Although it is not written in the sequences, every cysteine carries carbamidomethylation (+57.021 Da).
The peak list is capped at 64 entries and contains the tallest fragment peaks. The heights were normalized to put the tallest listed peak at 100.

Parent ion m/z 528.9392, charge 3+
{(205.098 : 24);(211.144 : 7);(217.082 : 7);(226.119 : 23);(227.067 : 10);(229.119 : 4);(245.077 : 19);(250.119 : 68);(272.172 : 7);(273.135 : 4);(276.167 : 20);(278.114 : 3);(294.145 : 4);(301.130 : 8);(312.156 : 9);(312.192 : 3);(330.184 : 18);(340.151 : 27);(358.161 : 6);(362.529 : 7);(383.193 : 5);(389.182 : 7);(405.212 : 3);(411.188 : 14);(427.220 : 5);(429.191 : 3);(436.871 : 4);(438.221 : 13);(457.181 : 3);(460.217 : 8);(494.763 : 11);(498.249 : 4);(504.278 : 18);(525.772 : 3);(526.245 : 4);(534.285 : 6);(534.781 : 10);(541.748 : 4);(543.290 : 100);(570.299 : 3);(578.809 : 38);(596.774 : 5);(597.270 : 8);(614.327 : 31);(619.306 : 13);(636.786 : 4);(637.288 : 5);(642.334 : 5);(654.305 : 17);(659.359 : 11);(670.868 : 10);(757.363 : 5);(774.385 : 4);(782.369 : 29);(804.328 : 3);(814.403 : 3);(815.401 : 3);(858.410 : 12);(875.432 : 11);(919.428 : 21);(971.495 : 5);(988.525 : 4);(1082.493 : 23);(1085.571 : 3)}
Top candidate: EDLAAPLTDSSGRPR (0.99)
PTMs: none | Elemental formula: C65H109N21O25 | Calculated mass: 1583.7903 Da | Precursor mass error: +3.4 ppm | Matched intensity: 56% | Backbone bonds with an ion: 9 of 14 | Protein: Spermine oxidase-like isoform X1 (LOC113510349, A0ABM3MB18) | Taxon: Galleria mellonella | Precursor neutral mass: 1583.796 Da
Assignments:
- 272.172: y2
- 659.359: y6
- 330.184: y6++
- 774.385: y7
- 875.432: y8
- 438.221: y8++
- 988.525: y9
- 494.763: y9++
- 1085.571: y10
- 543.290: y10++
- 578.809: y11++
- 614.327: y12++
- 670.868: y13++
- 245.077: b2
- 358.161: b3
- 642.334: y6-NH3
- 757.363: y7-NH3
- 858.410: y8-NH3
- 971.495: y9-NH3
- 534.285: y10-H2O++
- 534.781: y10-NH3++
- 570.299: y11-NH3++
- 227.067: b2-H2O
- 340.151: b3-H2O
- 411.188: b4-H2O
- 1082.493: b11-H2O
- 217.082: a2
- 211.144: int PL
- 229.119: int DL
- 312.192: int PLT
- 427.220: int PLTD

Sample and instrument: The sample was taken from Galleria mellonella. Conditions of this sample: material: saliva; time: larva; medium: beeswax. Proteins were proteolysed with trypsin. Data acquired on Q Exactive HF.